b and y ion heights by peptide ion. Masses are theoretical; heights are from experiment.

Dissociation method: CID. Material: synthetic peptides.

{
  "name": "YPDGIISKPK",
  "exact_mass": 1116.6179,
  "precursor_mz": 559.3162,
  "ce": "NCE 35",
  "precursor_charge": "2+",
  "mz_values": [244.166, 261.123, 371.745, 372.261, 376.150, 429.258, 433.172, 459.293, 477.785, 486.263, 546.256, 572.377, 659.340, 685.461, 742.482, 746.372, 857.509, 874.467, 954.562, 971.520],
  "intensity_values": [0.140, 0.080, 0.030, 0.060, 0.210, 0.150, 0.040, 0.230, 1.000, 0.020, 0.170, 0.420, 0.110, 0.060, 0.300, 0.040, 0.370, 0.220, 0.090, 0.020],
  "ann": ["y2", "b2", "y7++", "y3", "b3", "y8++", "b4", "y4", "y9++", "b9++", "b5", "y5", "b6", "y6", "y7", "b7", "y8", "b8", "y9", "b9"]
}

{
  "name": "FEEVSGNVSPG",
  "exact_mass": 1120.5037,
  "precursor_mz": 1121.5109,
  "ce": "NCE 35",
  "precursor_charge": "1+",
  "mz_values": [406.161, 505.229, 530.257, 592.261, 617.289, 716.357, 763.326, 845.400, 862.394, 949.426, 1046.479],
  "intensity_values": [0.011, 0.033, 0.022, 0.033, 0.043, 0.043, 0.109, 0.565, 0.685, 1.000, 0.065],
  "ann": ["b3", "b4", "y6", "b5", "y7", "y8", "b7", "y9", "b8", "b9", "b10"]
}

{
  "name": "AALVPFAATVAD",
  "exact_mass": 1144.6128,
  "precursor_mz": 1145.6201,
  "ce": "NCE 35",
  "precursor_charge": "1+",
  "mz_values": [599.355, 670.392, 741.429, 791.393, 842.477, 890.462, 941.545, 1003.546, 1012.583],
  "intensity_values": [0.052, 0.086, 0.190, 0.638, 0.483, 0.086, 1.000, 0.034, 0.500],
  "ann": ["b6", "b7", "b8", "y8", "b9", "y9", "b10", "y10", "b11"]
}

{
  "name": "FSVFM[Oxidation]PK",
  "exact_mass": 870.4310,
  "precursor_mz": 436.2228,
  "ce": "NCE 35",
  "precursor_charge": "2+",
  "mz_values": [235.108, 244.166, 319.173, 334.176, 391.201, 481.245, 538.269, 628.280, 637.338, 724.370, 725.333],
  "intensity_values": [0.410, 0.040, 0.060, 0.030, 0.050, 0.010, 0.550, 0.020, 1.000, 0.190, 0.050],
  "ann": ["b2", "y2", "y5++", "b3", "y3", "b4", "y4", "b5", "y5", "y6", "b6"]
}

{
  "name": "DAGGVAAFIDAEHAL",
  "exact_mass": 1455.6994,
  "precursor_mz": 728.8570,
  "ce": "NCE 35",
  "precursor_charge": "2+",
  "mz_values": [301.114, 340.198, 400.183, 469.241, 471.220, 540.278, 542.257, 578.803, 607.314, 627.791, 635.825, 655.305, 663.310, 671.344, 689.325, 768.389, 802.409, 915.457, 917.436, 986.494, 988.473, 1057.531, 1117.516, 1156.600, 1213.621, 1254.575, 1270.643],
  "intensity_values": [0.100, 0.090, 0.290, 0.050, 0.160, 0.190, 0.310, 0.020, 0.020, 0.270, 0.100, 0.470, 0.480, 0.070, 0.260, 0.410, 0.290, 0.720, 0.160, 0.530, 0.080, 1.000, 0.110, 0.060, 0.020, 0.040, 0.010],
  "ann": ["b4", "y3", "b5", "y4", "b6", "y5", "b7", "y11++", "y12++", "b13++", "y13++", "y6", "b14++", "y14++", "b8", "y7", "b9", "y8", "b10", "y9", "b11", "y10", "b12", "y11", "y12", "b13", "y13"]
}

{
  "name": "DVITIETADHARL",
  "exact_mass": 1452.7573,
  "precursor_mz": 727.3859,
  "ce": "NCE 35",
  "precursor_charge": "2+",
  "mz_values": [215.103, 288.203, 328.187, 341.685, 359.240, 392.209, 429.234, 456.730, 496.299, 513.272, 542.318, 548.269, 563.796, 583.788, 611.326, 620.338, 661.839, 669.872, 671.361, 682.363, 772.409, 783.411, 843.446, 912.453, 958.473, 1025.537, 1095.532, 1126.585, 1166.569, 1239.669],
  "intensity_values": [0.070, 0.070, 0.100, 0.010, 0.160, 0.030, 0.190, 0.090, 0.420, 0.170, 0.040, 0.020, 0.540, 0.120, 0.480, 0.760, 1.000, 0.340, 0.890, 0.440, 0.040, 0.600, 0.070, 1.000, 0.090, 0.370, 0.100, 0.460, 0.090, 0.040],
  "ann": ["b2", "y2", "b3", "y6++", "y3", "y7++", "b4", "y8++", "y4", "y9++", "b5", "b10++", "y10++", "b11++", "y5", "y11++", "b12++", "y12++", "b6", "y6", "b7", "y7", "b8", "y8", "b9", "y9", "b10", "y10", "b11", "y11"]
}

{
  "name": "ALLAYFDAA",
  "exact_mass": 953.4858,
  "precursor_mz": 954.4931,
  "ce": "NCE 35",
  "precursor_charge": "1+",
  "mz_values": [369.250, 423.187, 532.313, 586.251, 657.288, 679.381, 770.372, 794.408, 865.445, 883.456],
  "intensity_values": [0.040, 0.010, 0.110, 0.090, 0.070, 0.220, 0.070, 0.350, 1.000, 0.040],
  "ann": ["b4", "y4", "b5", "y5", "y6", "b6", "y7", "b7", "b8", "y8"]
}

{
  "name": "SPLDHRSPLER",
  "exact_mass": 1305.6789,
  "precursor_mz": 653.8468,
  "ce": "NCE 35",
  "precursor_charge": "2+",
  "mz_values": [301.169, 413.203, 447.749, 505.262, 514.298, 561.804, 566.791, 601.330, 610.331, 706.363, 793.395, 894.490, 1132.575],
  "intensity_values": [0.020, 0.020, 1.000, 0.040, 0.030, 0.030, 0.030, 0.070, 0.020, 0.020, 0.010, 0.030, 0.090],
  "ann": ["y5++", "b4", "y7++", "y8++", "y4", "y9++", "b10++", "y5", "y10++", "b6", "b7", "y7", "b10"]
}

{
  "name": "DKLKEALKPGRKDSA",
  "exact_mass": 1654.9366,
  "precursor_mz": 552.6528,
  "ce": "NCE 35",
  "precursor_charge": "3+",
  "mz_values": [244.129, 343.198, 357.213, 365.696, 429.743, 463.787, 485.308, 486.285, 512.313, 521.804, 540.824, 576.310, 586.325, 614.351, 618.875, 633.331, 650.373, 682.922, 685.388, 706.915, 730.384, 740.436, 770.962, 783.952, 798.472, 858.479, 926.567],
  "intensity_values": [0.054, 0.027, 0.122, 0.513, 0.081, 0.257, 0.081, 0.068, 0.068, 0.176, 0.757, 0.014, 0.162, 0.041, 0.041, 0.081, 0.257, 0.054, 0.027, 1.000, 0.784, 0.081, 0.027, 0.162, 0.230, 0.041, 0.095],
  "ann": ["b2", "b6++", "b3", "y7++", "y8++", "b8++", "b4", "y9++", "b9++", "y10++", "b10++", "y5", "y11++", "b5", "b11++", "y6", "y12++", "b12++", "b6", "y13++", "y7", "b13++", "y14++", "b14++", "b7", "y8", "b8"]
}

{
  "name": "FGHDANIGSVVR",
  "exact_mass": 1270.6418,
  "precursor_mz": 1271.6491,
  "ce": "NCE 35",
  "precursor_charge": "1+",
  "mz_values": [457.183, 517.309, 528.220, 630.393, 642.263, 744.436, 755.347, 812.369, 815.473, 899.401, 930.500, 998.469, 1067.559, 1097.537, 1124.581],
  "intensity_values": [0.010, 0.020, 0.020, 0.030, 0.040, 0.030, 0.090, 0.030, 1.000, 0.050, 0.060, 0.080, 0.040, 0.170, 0.010],
  "ann": ["b4", "y5", "b5", "y6", "b6", "y7", "b7", "b8", "y8", "b9", "y9", "b10", "y10", "b11", "y11"]
}

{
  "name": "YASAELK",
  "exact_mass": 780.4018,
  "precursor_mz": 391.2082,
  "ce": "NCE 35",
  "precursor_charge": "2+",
  "mz_values": [147.113, 235.108, 260.197, 322.140, 460.277, 522.219, 547.309, 618.346],
  "intensity_values": [0.020, 0.390, 0.140, 0.030, 0.040, 0.050, 1.000, 0.140],
  "ann": ["y1", "b2", "y2", "b3", "y4", "b5", "y5", "y6"]
}

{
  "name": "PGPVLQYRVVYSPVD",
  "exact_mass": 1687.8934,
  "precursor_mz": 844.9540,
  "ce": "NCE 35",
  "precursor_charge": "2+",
  "mz_values": [330.166, 351.203, 417.198, 456.259, 464.287, 467.753, 505.793, 549.285, 555.327, 580.261, 592.345, 613.314, 636.859, 669.856, 679.330, 680.375, 719.390, 728.901, 755.409, 767.917, 778.398, 796.428, 911.510, 934.499, 1010.578, 1097.563, 1109.647, 1225.621, 1272.710, 1338.705, 1359.742, 1437.774],
  "intensity_values": [0.270, 0.060, 0.180, 0.040, 0.070, 0.010, 0.050, 0.040, 0.050, 0.150, 0.070, 0.060, 0.140, 0.030, 0.060, 0.300, 0.150, 0.190, 0.150, 0.090, 1.000, 0.050, 0.120, 0.140, 0.130, 0.190, 0.520, 0.140, 0.500, 0.150, 0.500, 0.010],
  "ann": ["y3", "b4", "y4", "b8++", "b5", "y8++", "b9++", "y9++", "b10++", "y5", "b6", "y10++", "b11++", "y11++", "y6", "b12++", "y12++", "b13++", "b7", "y13++", "y7", "y14++", "b8", "y8", "b9", "y9", "b10", "y10", "b11", "y11", "b12", "y12"]
}

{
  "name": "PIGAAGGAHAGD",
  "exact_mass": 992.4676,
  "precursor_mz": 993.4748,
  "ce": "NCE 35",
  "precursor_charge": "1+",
  "mz_values": [399.162, 410.240, 470.199, 524.283, 527.221, 584.242, 595.320, 655.279, 726.317, 732.379, 783.338, 803.416, 860.437, 896.422],
  "intensity_values": [0.070, 0.020, 0.010, 0.020, 0.040, 0.160, 0.100, 0.130, 0.070, 0.570, 0.320, 1.000, 0.320, 0.060],
  "ann": ["y4", "b5", "y5", "b7", "y6", "y7", "b8", "y8", "y9", "b9", "y10", "b10", "b11", "y11"]
}